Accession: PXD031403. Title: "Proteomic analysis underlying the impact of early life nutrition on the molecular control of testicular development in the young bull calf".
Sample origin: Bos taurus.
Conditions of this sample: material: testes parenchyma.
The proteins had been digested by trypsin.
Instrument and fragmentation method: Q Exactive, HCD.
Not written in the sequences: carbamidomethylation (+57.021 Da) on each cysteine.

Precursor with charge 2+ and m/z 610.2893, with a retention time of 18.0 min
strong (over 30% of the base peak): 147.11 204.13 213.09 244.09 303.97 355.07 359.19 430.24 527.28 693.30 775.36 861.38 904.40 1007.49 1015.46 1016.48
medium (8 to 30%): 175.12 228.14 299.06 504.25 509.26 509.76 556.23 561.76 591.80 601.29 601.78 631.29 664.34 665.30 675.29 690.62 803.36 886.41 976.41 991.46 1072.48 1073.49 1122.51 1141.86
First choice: PDSQQHPAPDK [99%]
Theoretical neutral mass: 1218.5629 Da
Error: +0.9 ppm
Cleavages seen: 6 of 10
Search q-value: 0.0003
Protein: Bromodomain-containing protein 2 (BRD4, E1BNS3)
Protein positions: 336-346
Taxon: Bos taurus
Termini: one end was not made by the enzyme
Peak identities: 359.19 = y3+, 527.28 = y5+, 861.38 = b8+, 693.30 = b6+, 1007.49 = y9+, 147.11 = y1+, 213.09 = b2+, 556.23 = b5+, 601.78 = prec-H2O++ isotope, 601.29 = prec-H2O++, 1122.51 = y10+, 664.34 = y6+, 561.76 = y10++, 665.30 = a6+, 504.25 = y9++